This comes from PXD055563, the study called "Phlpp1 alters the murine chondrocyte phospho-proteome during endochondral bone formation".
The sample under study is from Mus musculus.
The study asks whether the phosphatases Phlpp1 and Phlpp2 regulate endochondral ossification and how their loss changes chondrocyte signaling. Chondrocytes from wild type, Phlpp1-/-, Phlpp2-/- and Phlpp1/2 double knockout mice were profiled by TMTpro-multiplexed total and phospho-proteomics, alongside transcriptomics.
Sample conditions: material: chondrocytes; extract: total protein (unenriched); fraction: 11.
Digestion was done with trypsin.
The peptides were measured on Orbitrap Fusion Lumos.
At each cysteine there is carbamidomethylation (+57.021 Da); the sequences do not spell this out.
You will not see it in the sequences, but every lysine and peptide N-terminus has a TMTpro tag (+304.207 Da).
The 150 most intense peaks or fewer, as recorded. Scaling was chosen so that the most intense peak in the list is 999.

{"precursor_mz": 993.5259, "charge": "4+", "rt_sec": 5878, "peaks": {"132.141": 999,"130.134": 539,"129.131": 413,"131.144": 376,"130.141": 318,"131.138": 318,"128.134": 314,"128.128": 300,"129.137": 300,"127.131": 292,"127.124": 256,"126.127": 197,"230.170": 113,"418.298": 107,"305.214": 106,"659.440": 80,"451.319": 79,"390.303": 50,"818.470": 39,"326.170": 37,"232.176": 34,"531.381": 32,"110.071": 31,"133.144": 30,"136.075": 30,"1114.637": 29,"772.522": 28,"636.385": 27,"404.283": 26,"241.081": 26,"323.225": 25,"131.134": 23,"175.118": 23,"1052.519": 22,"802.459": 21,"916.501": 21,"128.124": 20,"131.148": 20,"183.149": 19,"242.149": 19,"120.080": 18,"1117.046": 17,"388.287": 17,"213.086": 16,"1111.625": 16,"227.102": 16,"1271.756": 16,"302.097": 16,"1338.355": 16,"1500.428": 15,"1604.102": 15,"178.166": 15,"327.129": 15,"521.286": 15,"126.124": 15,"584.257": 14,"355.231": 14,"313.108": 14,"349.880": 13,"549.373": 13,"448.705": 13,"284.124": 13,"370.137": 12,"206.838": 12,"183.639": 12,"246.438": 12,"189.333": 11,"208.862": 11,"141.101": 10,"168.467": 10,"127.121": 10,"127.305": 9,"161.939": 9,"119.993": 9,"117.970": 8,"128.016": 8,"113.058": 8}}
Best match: LLQIIDRDGEEEEEEEEPLDESSVKK
Posterior probability: 60%
Observed mass: 3970.074 Da
Labelled peaks: tag reporter = 126.124, tag reporter = 126.127, tag reporter = 127.121, tag reporter = 127.124, tag reporter = 127.131, tag reporter = 128.124, tag reporter = 128.128, tag reporter = 128.134, tag reporter = 129.131, tag reporter = 129.137, tag reporter = 130.134, tag reporter = 130.141, tag reporter = 131.134, tag reporter = 131.138, tag reporter = 131.144, tag reporter = 131.148, tag reporter = 132.141, tag reporter = 133.144, int(DGE) = 302.097, intact tag = 305.214, int(PLD) = 326.170, int(LQI) = 355.231, a1 = 390.303, b1 = 418.298, y1 = 451.319, b2 = 531.381, b8 2+ = 636.385, b3 = 659.440, b4 = 772.522, b8 = 1271.756